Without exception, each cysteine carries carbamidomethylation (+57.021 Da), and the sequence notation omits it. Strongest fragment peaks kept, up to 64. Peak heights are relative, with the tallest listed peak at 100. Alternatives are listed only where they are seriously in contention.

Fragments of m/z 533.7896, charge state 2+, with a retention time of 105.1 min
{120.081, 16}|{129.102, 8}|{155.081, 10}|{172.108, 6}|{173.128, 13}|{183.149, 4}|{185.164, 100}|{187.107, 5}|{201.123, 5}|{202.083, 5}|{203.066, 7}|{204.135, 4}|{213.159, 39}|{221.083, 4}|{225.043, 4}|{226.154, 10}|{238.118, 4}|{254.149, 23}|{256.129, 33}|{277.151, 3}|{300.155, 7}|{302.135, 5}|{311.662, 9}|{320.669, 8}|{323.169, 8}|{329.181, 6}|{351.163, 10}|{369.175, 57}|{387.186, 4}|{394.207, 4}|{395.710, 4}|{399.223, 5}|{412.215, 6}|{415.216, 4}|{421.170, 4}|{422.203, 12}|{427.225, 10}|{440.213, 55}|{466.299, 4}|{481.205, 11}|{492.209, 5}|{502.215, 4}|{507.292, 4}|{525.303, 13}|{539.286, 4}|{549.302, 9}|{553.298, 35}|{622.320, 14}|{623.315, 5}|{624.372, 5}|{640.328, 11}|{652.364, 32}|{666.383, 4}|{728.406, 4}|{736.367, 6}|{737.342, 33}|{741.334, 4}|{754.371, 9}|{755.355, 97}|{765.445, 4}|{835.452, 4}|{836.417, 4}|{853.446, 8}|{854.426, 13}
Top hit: VLPGVDALSN[Ammonia-loss]V (prob. 35%)
Observed mass: 1065.565 Da
Interpreted peaks:
a2 185.164
b2 213.159
int. PGV 254.149
int. DAL 300.155
y3 302.135
int. PGVD 369.175
int. DALS 387.186
int. VDAL 399.223
y4 415.216
int. PGVDA 440.213
b5 466.299
int. PGVDAL 553.298
a7 624.372
b7 652.364
b8 765.445
y9-H2O 836.417
y9 854.426

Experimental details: This one is from Cricetulus griseus. Experimental condition: strain: CHO-K1 (monoclonal antibody producing); material: cells; medium: SFM-II; treatment: temperature shift to 31 °C. Proteins were cut into peptides with trypsin. The mass spectrometer used was Orbitrap Eclipse, with HCD as the fragmentation method.